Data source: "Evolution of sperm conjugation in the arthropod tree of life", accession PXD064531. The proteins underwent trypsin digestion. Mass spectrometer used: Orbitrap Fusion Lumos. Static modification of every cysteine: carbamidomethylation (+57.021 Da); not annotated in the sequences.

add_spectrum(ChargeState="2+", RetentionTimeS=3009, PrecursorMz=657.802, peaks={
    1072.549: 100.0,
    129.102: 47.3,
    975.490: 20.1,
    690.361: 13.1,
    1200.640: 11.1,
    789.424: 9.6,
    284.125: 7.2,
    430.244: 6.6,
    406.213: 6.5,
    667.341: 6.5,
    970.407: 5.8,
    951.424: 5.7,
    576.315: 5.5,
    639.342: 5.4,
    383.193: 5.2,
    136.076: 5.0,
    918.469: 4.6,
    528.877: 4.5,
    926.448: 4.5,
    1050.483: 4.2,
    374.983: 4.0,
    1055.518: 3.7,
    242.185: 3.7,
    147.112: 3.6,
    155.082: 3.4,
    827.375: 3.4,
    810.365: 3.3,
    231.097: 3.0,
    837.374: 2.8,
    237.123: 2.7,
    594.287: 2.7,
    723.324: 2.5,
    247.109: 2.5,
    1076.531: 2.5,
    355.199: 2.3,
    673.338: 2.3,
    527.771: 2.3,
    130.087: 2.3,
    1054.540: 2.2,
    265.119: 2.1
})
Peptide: YTVNNEFDNAK (very likely, 90%)
Molecular formula: C57H83N15O21
Cleavages seen: 6 of 10
Neutral mass: 1313.589 Da
Order taken from the database: Y1-T2, F7-A10
Peak identities: 129.102 is y1-H2O, 130.087 is y1-NH3, 136.076 is imm(Y), 147.112 is y1, 237.123 is a2, 247.109 is b2-H2O, 265.119 is b2, 594.287 is y5, 723.324 is y6, 837.374 is y7, 951.424 is y8, 1050.483 is y9